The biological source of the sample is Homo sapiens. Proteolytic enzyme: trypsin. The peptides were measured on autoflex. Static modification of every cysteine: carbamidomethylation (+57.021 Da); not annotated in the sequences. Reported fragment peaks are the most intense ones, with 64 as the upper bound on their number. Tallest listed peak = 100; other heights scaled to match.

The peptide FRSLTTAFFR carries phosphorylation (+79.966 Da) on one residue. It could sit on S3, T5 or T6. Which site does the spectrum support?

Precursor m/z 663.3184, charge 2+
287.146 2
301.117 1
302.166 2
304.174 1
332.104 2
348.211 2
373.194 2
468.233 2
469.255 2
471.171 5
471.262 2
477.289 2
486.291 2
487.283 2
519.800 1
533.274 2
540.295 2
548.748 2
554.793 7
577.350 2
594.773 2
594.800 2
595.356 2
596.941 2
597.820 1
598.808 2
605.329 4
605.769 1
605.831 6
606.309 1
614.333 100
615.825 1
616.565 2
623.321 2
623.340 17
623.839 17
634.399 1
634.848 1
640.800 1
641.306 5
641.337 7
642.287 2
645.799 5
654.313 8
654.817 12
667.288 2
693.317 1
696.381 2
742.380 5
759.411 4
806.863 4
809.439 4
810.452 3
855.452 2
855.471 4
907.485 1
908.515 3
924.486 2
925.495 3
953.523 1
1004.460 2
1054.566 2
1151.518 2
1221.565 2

Localization to S3 is in line with b3+ at 471.171, y6+ at 742.380 and y7+ at 855.471; localization to T5 is not. Agreement with b3+ at 471.171, y5+ at 641.337 and y6+ at 742.380 is found for S3 but not for T6. The site is S3, and the peptide is written FRS(ph)LTTAFFR.

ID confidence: very strong
Fragment matches: 287.146: b2-NH3+; 304.174: b2+; 373.194: b3-H3PO4+; 469.255: y3+; 471.171: b3+; 486.291: b4-H3PO4+; 540.295: y4+; 614.333: p-H3PO4++; 623.321: y5-H2O+; 641.337: y5+; 654.313: p-H2O++; 654.817: p-NH3++; 667.288: b5-H2O+; 742.380: y6+; 759.411: b7-H3PO4+; 855.471: y7+; 924.486: y8-H3PO4+; 1004.460: b8+; 1151.518: b9+